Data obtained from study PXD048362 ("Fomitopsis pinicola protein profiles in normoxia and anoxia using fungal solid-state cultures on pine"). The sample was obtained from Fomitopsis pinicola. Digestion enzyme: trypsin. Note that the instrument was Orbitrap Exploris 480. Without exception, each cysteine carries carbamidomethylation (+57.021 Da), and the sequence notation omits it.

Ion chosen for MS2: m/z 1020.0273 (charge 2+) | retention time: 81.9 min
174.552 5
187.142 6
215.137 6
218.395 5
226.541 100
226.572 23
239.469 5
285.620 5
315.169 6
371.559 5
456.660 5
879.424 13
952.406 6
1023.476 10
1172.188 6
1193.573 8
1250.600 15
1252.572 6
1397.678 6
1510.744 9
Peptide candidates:
- TLTNVLFGGIGSPAAQSDYK [highly likely, 90%]
Chemical formula: C91H143N23O30 | Intensity explained: 31% | Bonds covered: 7 of 19 | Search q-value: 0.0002 | Protein: NAD(P) transhydrogenase, mitochondrial (FOMPIDRAFT_125008, S8ELV9) | Position in protein: 846-865 | Order not fixed by the main ion series: T1-L2, T3-V5, G9-I10, G11-S12, P13-K20
Peak annotations: 879.424 y8; 1023.476 y10; 1193.573 y12; 1250.600 y13; 1397.678 y14; 1510.744 y15; 215.137 b2; 187.142 a2; 315.169 int. TNV